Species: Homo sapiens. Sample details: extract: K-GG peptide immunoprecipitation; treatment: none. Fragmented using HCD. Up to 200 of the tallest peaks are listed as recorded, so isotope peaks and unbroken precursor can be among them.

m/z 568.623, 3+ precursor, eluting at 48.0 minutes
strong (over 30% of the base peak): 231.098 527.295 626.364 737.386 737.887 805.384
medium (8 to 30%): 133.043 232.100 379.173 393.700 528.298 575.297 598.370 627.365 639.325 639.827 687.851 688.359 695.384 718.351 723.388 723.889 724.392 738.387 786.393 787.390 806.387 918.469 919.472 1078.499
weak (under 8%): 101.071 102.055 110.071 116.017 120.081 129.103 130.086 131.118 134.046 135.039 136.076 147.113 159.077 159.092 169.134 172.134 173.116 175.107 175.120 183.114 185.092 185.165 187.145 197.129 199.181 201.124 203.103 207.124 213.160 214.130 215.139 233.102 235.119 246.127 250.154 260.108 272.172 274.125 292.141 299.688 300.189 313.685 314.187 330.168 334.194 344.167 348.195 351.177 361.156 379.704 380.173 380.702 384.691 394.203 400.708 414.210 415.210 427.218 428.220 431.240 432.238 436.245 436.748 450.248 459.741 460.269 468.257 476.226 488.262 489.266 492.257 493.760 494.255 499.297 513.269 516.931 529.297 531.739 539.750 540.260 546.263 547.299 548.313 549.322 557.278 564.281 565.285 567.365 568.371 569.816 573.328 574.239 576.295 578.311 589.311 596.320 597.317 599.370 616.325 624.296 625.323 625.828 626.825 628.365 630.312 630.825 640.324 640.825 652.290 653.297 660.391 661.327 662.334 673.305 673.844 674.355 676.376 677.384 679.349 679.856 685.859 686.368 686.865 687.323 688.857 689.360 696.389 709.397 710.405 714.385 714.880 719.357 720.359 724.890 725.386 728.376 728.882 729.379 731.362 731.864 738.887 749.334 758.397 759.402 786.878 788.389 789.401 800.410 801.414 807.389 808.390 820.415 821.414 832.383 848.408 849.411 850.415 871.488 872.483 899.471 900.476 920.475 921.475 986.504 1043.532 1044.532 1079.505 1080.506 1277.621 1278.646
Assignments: y2 = 231.098; y3 = 330.168; y4 = 427.218; y5 = 564.281; y6 = 661.327; y7 = 718.351; y8 = 805.384; y9 = 918.469; y9++ = 459.741; y10 = 1078.499; y10++ = 539.750; b2 = 214.130; b4 = 414.210; b5 = 527.295; b6 = 626.364; b6++ = 313.685; b7 = 786.393; b7++ = 393.700; b8 = 899.471; b9 = 986.504; b9++ = 493.760; b10 = 1043.532; b12++ = 639.325; b13++ = 687.851; b14++ = 737.386; y5-H2O = 546.263; b7-H2O++ = 384.691; b10-H2O++ = 513.269; b14-H2O++ = 728.376; a5 = 499.297; a6 = 598.370; a7 = 758.397; a8 = 871.488; internal-PV-CO = 169.134; internal-LS-H2O = 183.114; internal-LV-CO = 185.165; internal-PV = 197.129; internal-LS = 201.124; internal-PH-CO = 207.124; internal-LV = 213.160; internal-PH = 235.119; internal-VC[Carbamidomethyl] = 260.108; internal-GPH = 292.141; internal-C[Carbamidomethyl]LS = 361.156; internal-SGPH = 379.173; internal-PHPV = 431.240; imm E = 102.055; imm H = 110.071; imm C(cam) = 133.043; imm C(cam) isotope = 134.046; y2 isotope = 232.100; y2 2nd isotope = 233.102; b6++ isotope = 314.187; internal-SGPH isotope = 380.173; b7++ isotope = 394.203; b4 isotope = 415.210; y4 isotope = 428.220; b5 isotope = 528.298; b5 2nd isotope = 529.297; y5 isotope = 565.285; a6 isotope = 599.370; b6 isotope = 627.365; b6 2nd isotope = 628.365; b12++ isotope = 639.827; b12++ 2nd isotope = 640.324; b12++ 3rd isotope = 640.825; y6 isotope = 662.334; b13++ isotope = 688.359; b13++ 2nd isotope = 688.857; b13++ 3rd isotope = 689.360; y7 isotope = 719.357; y7 2nd isotope = 720.359; b14-H2O++ isotope = 728.882; b14-H2O++ 2nd isotope = 729.379; b14++ isotope = 737.887; b14++ 2nd isotope = 738.387; b14++ 3rd isotope = 738.887; a7 isotope = 759.402; b7 isotope = 787.390; b7 2nd isotope = 788.389; y8 isotope = 806.387; y8 2nd isotope = 807.389; y8 3rd isotope = 808.390; b8 isotope = 900.476; y9 isotope = 919.472; y9 2nd isotope = 920.475; y9 3rd isotope = 921.475; b10 isotope = 1044.532; y10 isotope = 1079.505; y10 2nd isotope = 1080.506
Assignment: GRAELVC[Carbamidomethyl]LSGPHPVPD
Probability: 0.99
Intensity explained: 71%; Bond coverage: 12 of 15; Residues the ladder does not order: G1-R2, A3-E4, P15-D16